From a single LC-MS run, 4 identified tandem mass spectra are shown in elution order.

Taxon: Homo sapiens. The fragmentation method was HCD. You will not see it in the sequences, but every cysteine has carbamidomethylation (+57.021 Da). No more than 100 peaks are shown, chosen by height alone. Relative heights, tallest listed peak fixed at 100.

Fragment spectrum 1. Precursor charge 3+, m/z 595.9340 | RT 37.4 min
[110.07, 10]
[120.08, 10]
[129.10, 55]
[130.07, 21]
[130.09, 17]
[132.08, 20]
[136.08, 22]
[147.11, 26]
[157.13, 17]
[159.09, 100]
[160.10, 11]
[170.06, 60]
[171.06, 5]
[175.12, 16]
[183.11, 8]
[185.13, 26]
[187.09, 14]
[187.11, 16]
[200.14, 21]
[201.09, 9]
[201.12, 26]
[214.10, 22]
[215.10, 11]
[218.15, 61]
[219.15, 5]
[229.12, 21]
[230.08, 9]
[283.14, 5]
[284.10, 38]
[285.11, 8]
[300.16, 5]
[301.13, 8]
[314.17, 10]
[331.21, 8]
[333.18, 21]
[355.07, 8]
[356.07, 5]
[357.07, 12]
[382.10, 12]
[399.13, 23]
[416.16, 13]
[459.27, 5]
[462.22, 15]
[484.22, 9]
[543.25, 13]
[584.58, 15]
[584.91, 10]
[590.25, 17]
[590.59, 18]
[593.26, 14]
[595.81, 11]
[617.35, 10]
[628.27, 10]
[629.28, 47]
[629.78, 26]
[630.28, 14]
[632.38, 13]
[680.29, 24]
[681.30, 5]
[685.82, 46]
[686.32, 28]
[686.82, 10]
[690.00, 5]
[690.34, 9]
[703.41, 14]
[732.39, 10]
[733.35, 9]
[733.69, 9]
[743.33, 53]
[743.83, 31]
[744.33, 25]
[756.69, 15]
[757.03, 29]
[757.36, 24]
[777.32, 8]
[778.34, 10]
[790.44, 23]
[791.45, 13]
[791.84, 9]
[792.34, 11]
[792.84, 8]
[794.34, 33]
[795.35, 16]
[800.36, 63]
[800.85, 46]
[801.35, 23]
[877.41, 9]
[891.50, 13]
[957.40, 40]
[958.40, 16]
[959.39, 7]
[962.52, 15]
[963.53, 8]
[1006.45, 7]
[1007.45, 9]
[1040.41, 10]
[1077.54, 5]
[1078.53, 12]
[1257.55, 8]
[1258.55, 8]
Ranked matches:
1. WNDLGDKYNSMEDAK (0.99)
Marked peaks: 147.11 = y1 | 218.15 = y2 | 333.18 = y3 | 462.22 = y4 | 593.26 = y5 | 680.29 = y6 | 794.34 = y7 | 957.40 = y8 | 543.25 = y9++ | 1257.55 = y11 | 629.28 = y11++ | 685.82 = y12++ | 743.33 = y13++ | 800.36 = y14++ | 301.13 = b2 | 416.16 = b3 | 129.10 = y1-H2O | 130.09 = y1-NH3 | 200.14 = y2-H2O | 201.12 = y2-NH3 | 777.32 = y7-NH3 | 791.84 = y14-NH3++ | 284.10 = b2-NH3 | 399.13 = b3-NH3 | 590.25 = precursor-NH3+++ | 229.12 = int(DL) | 230.08 = int(ND) | 136.08 = immonium Y | 159.09 = immonium W | 160.10 = immonium W 13C | 219.15 = y2 13C | 285.11 = b2-NH3 13C | 590.59 = precursor-NH3+++ 13C | 629.78 = y11++ 13C | 630.28 = y11++ 13C2 | 681.30 = y6 13C | 686.32 = y12++ 13C | 686.82 = y12++ 13C2 | 743.83 = y13++ 13C | 744.33 = y13++ 13C2 | 792.34 = y14-NH3++ 13C | 792.84 = y14-NH3++ 13C2 | 795.35 = y7 13C | 800.85 = y14++ 13C | 801.35 = y14++ 13C2 | 958.40 = y8 13C | 1258.55 = y11 13C

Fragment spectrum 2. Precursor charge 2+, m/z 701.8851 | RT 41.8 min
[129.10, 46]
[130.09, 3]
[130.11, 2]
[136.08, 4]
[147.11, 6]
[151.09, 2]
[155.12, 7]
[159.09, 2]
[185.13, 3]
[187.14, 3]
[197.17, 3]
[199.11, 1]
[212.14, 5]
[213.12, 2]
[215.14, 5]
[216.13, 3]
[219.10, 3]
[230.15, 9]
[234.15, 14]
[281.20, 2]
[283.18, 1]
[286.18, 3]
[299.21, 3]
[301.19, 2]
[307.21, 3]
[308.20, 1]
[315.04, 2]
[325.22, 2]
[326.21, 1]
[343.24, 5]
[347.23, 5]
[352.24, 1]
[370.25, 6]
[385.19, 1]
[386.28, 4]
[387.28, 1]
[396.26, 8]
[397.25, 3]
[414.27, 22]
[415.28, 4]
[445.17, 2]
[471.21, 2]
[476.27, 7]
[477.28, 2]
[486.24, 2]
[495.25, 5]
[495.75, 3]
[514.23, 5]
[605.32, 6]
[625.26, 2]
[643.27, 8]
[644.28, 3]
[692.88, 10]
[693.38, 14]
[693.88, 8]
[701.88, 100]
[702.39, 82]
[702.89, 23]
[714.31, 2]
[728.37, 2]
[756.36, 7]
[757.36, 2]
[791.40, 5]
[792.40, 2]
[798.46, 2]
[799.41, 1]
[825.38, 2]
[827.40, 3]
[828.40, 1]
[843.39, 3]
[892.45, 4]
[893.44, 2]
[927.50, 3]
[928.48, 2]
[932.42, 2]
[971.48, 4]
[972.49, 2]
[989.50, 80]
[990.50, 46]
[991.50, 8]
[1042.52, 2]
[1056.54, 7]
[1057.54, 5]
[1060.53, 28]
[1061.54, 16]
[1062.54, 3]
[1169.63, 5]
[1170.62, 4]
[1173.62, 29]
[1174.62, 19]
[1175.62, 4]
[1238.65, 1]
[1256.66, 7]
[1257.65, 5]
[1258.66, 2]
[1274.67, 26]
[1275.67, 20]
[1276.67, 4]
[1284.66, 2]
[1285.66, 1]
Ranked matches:
1. KTLAPTWEELSK (0.99)
Marked peaks: 147.11 = y1 | 234.15 = y2 | 347.23 = y3 | 476.27 = y4 | 605.32 = y5 | 791.40 = y6 | 892.45 = y7 | 989.50 = y8 | 495.25 = y8++ | 1060.53 = y9 | 1173.62 = y10 | 1274.67 = y11 | 230.15 = b2 | 343.24 = b3 | 414.27 = b4 | 798.46 = b7 | 927.50 = b8 | 1056.54 = b9 | 1169.63 = b10 | 1256.66 = b11 | 129.10 = y1-H2O | 130.09 = y1-NH3 | 216.13 = y2-H2O | 971.48 = y8-H2O | 1042.52 = y9-H2O | 212.14 = b2-H2O | 213.12 = b2-NH3 | 325.22 = b3-H2O | 326.21 = b3-NH3 | 396.26 = b4-H2O | 397.25 = b4-NH3 | 1238.65 = b11-H2O | 386.28 = a4 | 692.88 = precursor-H2O++ | 693.38 = precursor-NH3++ | 701.88 = precursor++ | 185.13 = int(LA) | 187.14 = int(TL-CO) | 199.11 = int(PT) | 215.14 = int(TL) | 286.18 = int(TLA) | 385.19 = int(PTW) | 445.17 = int(WEE) | 514.23 = int(PTWE) | 643.27 = int(PTWEE) | 756.36 = int(PTWEEL) | 159.09 = immonium W | 130.11 = y1-H2O 13C | 387.28 = a4 13C | 415.28 = b4 13C | 477.28 = y4 13C | 495.75 = y8++ 13C | 644.28 = int(PTWEE) 13C | 693.88 = precursor-NH3++ 13C | 702.39 = precursor++ 13C | 702.89 = precursor++ 13C2 | 792.40 = y6 13C | 972.49 = y8-H2O 13C | 990.50 = y8 13C | 991.50 = y8 13C2 | 1057.54 = b9 13C | 1061.54 = y9 13C | 1062.54 = y9 13C2 | 1170.62 = b10 13C | 1174.62 = y10 13C | 1175.62 = y10 13C2 | 1257.65 = b11 13C | 1258.66 = b11 13C2 | 1275.67 = y11 13C | 1276.67 = y11 13C2

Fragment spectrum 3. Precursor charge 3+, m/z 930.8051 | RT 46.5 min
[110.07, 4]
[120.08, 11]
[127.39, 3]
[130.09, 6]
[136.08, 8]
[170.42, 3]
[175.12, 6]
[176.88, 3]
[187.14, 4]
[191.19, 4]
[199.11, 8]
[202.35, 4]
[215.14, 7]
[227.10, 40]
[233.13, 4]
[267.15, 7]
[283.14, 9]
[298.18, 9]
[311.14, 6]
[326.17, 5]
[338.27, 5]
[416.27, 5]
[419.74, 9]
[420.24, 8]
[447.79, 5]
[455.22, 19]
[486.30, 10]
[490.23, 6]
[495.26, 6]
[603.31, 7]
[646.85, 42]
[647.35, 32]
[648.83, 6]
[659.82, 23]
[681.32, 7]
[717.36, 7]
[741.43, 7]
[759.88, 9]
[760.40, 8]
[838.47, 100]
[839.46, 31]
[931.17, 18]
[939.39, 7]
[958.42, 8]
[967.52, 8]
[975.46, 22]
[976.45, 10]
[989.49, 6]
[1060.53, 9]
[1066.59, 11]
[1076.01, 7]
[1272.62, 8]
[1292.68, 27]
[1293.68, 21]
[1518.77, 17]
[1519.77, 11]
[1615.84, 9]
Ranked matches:
1. M[Oxidation]LQTLNEEPVTPEPEVEPPSAPELK (0.90)
Marked peaks: 486.30 = y4 | 741.43 = y7 | 838.47 = y8 | 419.74 = y8++ | 967.52 = y9 | 1066.59 = y10 | 1292.68 = y12 | 646.85 = y12++ | 1518.77 = y14 | 759.88 = y14++ | 490.23 = b4 | 603.31 = b5 | 717.36 = b6 | 975.46 = b8 | 1272.62 = b11 | 130.09 = y1-NH3 | 958.42 = b8-NH3 | 233.13 = a2 | 187.14 = int(TL-CO) | 199.11 = int(TP) | 215.14 = int(TL) | 227.10 = int(EP) | 298.18 = int(PVT) | 326.17 = int(EPV) | 455.22 = int(EEPV) | 681.32 = int(PEPEVE) | 420.24 = y8++ 13C | 647.35 = y12++ 13C | 976.45 = b8 13C | 1293.68 = y12 13C | 1519.77 = y14 13C

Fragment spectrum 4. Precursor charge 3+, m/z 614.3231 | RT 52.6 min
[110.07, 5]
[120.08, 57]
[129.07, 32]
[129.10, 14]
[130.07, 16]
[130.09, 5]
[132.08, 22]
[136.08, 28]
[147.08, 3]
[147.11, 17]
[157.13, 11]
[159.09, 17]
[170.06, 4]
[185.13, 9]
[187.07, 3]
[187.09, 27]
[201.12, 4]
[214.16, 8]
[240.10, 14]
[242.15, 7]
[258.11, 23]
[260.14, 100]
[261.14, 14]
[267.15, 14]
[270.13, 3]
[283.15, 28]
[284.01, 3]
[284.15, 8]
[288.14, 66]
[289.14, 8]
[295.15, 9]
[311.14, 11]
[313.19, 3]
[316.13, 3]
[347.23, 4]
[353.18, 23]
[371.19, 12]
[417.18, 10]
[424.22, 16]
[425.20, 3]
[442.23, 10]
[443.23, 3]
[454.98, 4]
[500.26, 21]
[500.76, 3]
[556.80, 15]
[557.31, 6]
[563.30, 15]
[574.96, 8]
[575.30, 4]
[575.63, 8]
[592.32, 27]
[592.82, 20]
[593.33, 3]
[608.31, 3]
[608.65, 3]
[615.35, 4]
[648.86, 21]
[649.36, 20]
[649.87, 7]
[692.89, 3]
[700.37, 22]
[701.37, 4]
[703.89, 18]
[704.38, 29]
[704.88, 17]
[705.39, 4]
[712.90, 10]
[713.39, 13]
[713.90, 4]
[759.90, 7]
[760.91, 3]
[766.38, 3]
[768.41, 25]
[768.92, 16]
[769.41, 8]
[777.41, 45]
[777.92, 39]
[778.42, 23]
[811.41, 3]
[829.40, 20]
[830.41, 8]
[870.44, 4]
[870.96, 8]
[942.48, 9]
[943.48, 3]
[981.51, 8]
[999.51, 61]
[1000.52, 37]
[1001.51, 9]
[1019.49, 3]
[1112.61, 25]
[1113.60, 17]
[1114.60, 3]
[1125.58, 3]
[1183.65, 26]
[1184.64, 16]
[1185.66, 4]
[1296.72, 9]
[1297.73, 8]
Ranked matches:
1. TWEQLALGLEHSETVK (0.99)
Marked peaks: 147.11 = y1 | 347.23 = y3 | 563.30 = y5 | 700.37 = y6 | 829.40 = y7 | 942.48 = y8 | 999.51 = y9 | 500.26 = y9++ | 1112.61 = y10 | 556.80 = y10++ | 1183.65 = y11 | 592.32 = y11++ | 1296.72 = y12 | 648.86 = y12++ | 712.90 = y13++ | 777.41 = y14++ | 288.14 = b2 | 417.18 = b3 | 129.10 = y1-H2O | 130.09 = y1-NH3 | 811.41 = y7-H2O | 981.51 = y9-H2O | 703.89 = y13-H2O++ | 704.38 = y13-NH3++ | 768.41 = y14-H2O++ | 270.13 = b2-H2O | 260.14 = a2 | 608.31 = precursor-H2O+++ | 157.13 = int(LA-CO) | 185.13 = int(LA) | 201.12 = int(TV) | 214.16 = int(QL-CO) | 240.10 = int(EQ-H2O) | 242.15 = int(QL) | 258.11 = int(EQ) | 313.19 = int(QLA) | 316.13 = int(WE) | 353.18 = int(EQL-H2O) | 371.19 = int(EQL) | 442.23 = int(EQLA) | 110.07 = immonium H | 159.09 = immonium W | 261.14 = a2 13C | 289.14 = b2 13C | 443.23 = int(EQLA) 13C | 500.76 = y9++ 13C | 557.31 = y10++ 13C | 592.82 = y11++ 13C | 608.65 = precursor-H2O+++ 13C | 649.36 = y12++ 13C | 649.87 = y12++ 13C2 | 701.37 = y6 13C | 704.88 = y13-NH3++ 13C | 705.39 = y13-NH3++ 13C2 | 768.92 = y14-H2O++ 13C | 777.92 = y14++ 13C | 778.42 = y14++ 13C2 | 830.41 = y7 13C | 943.48 = y8 13C | 1000.52 = y9 13C | 1001.51 = y9 13C2 | 1297.73 = y12 13C